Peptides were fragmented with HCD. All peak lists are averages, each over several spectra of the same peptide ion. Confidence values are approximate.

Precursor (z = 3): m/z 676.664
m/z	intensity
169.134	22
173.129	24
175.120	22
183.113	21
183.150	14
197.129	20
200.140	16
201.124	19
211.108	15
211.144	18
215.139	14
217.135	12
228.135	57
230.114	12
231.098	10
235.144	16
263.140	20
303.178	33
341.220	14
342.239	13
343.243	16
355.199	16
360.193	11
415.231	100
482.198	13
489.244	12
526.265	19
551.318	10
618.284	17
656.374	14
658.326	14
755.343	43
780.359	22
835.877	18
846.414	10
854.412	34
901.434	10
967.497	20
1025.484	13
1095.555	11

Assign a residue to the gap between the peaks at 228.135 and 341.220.
The step is 113.085; leucine or isoleucine (L/I) has residue mass 113.084 and matches it.

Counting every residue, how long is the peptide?
It has 18 residues.

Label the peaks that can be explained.
  175.120 y1 +R
  303.178 y3 +GA
  489.244 y5 +AD
  618.284 y6 +E
  755.343 y7 +H
  854.412 y8 +V
  967.497 y9 +I
  1095.555 y10 +Q
  658.326 y12++ +GY
  780.359 y14++ +DE
  228.135 b2 +LN
  341.220 b3 +L
  835.877 y15-NH3++
  211.108 b2-NH3
  200.140 a2

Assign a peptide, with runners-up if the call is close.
{"LNLQDEGYQIVHEADGAR": 0.99}

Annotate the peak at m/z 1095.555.
That peak, m/z 1095.555, is y10: the last 10 residues (QIVHEADGAR), charge 1+.

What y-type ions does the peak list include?
y1, y3, y5, y6, y7, y8, y9, y10, y12 and y14.

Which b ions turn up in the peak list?
b2 and b3.